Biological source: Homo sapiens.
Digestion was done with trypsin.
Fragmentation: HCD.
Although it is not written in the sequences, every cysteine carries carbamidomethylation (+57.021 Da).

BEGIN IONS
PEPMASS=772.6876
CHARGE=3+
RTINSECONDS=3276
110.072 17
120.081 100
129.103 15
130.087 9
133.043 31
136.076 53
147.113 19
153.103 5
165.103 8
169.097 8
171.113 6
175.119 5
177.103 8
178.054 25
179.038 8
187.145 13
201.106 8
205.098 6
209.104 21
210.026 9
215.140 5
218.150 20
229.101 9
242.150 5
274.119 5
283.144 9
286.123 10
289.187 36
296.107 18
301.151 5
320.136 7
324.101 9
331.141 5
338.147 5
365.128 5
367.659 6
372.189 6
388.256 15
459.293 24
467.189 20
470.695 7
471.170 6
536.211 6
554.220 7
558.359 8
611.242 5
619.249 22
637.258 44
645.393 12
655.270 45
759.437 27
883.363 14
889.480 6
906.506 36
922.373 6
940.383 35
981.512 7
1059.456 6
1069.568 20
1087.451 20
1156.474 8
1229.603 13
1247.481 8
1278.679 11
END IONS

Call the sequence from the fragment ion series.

Precursor m/z = 772.6876, charge = 3+, neutral mass = 2315.041 Da.

y ions read from the C-terminal end; the starting point is water plus a proton (19.018):
y1 147.113: +128.095 = K
y2 218.150: +71.037 = A
y3 289.187: +71.037 = A
y4 388.256: +99.069 = V
y5 459.293: +71.037 = A
y6 558.359: +99.066 = V
y7 645.393: +87.034 = S
y8 759.437: +114.044 = N
y9 906.506: +147.069 = F
y10 1069.568: +163.062 = Y
y11 1229.603: +160.035 = C(+57.02)
Intact peptide (MH+) less the final y ion: 1086.45 = a gap that this step does not resolve

Start at 1.007 (a proton) and follow the b series from the N-terminus:
b2 209.104: +208.097 = a mass that would fit A + H
b3 338.147: +129.043 = E
b4 467.189: +129.042 = E
b5 554.220: +87.031 = S
b6 655.270: +101.050 = T
b8 883.363: +228.093 = a mass that would fit D + L/I, or E + V, or M + P, or N + N
b9 940.383: +57.020 = G
b10 1087.451: +147.068 = F
b11 1247.481: +160.030 = C(+57.02)

Putting the steps together: (208.097 Da)EEST(228.093 Da)GFCYFNSVAVAAK. This is not a full sequence.

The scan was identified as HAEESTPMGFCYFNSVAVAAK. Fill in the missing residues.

The gap of 208.097 is HA, calculated 208.096.
The gap of 228.093 is PM, calculated 228.093.
Whole peptide: calculated 2315.035 Da, measured 2315.041.

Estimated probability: 99%
Assigned peaks: 110.07 (imm. H), 120.08 (imm. F), 129.10 (y1-H2O), 130.09 (y1-NH3), 133.04 (imm. C(cam)), 136.08 (imm. Y), 147.11 (y1), 171.11 (int(VA)), 177.10 (int(GF-CO)), 201.11 (int(PM-CO)), 205.10 (int(GF)), 209.10 (b2), 218.15 (y2), 229.10 (int(PM)), 242.15 (int(AVA)), 286.12 (int(PMG)), 289.19 (y3), 296.11 (int(CY-CO)), 301.15 (int(NSV)), 320.14 (b3-H2O), 324.10 (int(CY)), 338.15 (b3), 365.13 (int(GFC)), 367.66 (b7-H2O(2+)), 372.19 (int(NSVA)), 388.26 (y4), 459.29 (y5), 467.19 (b4), 470.70 (b9(2+)), 471.17 (int(FCY)), 536.21 (b5-H2O), 554.22 (b5), 558.36 (y6), 637.26 (b6-H2O), 645.39 (y7), 655.27 (b6), 759.44 (y8), 883.36 (b8), 889.48 (y9-NH3), 906.51 (y9), 922.37 (b9-H2O), 940.38 (b9), 1059.46 (a10), 1069.57 (y10), 1087.45 (b10), 1229.60 (y11), 1247.48 (b11)